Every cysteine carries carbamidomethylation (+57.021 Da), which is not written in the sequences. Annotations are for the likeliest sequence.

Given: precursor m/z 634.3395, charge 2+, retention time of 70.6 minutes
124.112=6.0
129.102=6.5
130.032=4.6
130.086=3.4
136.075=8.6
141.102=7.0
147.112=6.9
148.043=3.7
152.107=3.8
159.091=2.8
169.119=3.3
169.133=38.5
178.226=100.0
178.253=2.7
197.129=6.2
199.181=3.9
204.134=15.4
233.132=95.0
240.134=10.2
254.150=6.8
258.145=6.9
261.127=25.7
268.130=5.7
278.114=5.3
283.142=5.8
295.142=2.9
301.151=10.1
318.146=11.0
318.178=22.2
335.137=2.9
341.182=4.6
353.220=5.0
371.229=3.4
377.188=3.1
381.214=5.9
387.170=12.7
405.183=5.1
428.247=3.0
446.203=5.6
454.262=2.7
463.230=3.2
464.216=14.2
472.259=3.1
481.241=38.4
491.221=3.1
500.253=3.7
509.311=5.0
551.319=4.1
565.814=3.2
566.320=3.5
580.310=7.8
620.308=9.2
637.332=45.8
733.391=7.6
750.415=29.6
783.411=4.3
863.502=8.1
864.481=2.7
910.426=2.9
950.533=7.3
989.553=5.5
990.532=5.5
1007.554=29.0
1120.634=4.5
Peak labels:
147.112  y1
204.134  y2
318.178  y3
481.241  y4
580.310  y5
637.332  y6
750.415  y7
863.502  y8
950.533  y9
1007.554  y10
1120.634  y11
261.127  b2
318.146  b3
405.183  b4
129.102  y1-H2O
130.086  y1-NH3
301.151  y3-NH3
463.230  y4-H2O
464.216  y4-NH3
620.308  y6-NH3
733.391  y7-NH3
989.553  y10-H2O
990.532  y10-NH3
197.129  b2-CH4SO
254.150  b3-CH4SO
341.182  b4-CH4SO
387.170  b4-H2O
500.253  b5-H2O
233.132  a2
377.188  a4
240.134  internal IGS-H2O
258.145  internal IGS
278.114  internal YN
335.137  internal YNG
371.229  internal IGSI
136.075  imm. Y
Interpretation: M(+15.99)IGSIIGVYNGK
Chance of being right: 0.99
Calculated monoisotopic mass: 1266.6642 Da; Precursor error: +0.2 ppm; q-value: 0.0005; Termini: one end was not made by the enzyme

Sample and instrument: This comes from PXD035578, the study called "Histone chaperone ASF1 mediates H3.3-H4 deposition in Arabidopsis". The sample is from Arabidopsis thaliana. The study asks whether the Arabidopsis histone chaperone ASF1 works with the HIRA (H3.3) or CAF-1 (H3.1) deposition pathway. Immunoprecipitation-mass spectrometry of tagged ASF1A and ASF1B from inflorescences identified interacting proteins, alongside genetic, chromatin and transcriptomic analyses of asf1 mutants. The sample: strain: Col-0; method: IP-MS, 140 min gradient, Orbitrap. Enzymatic digestion was performed using trypsin. These are HCD spectra.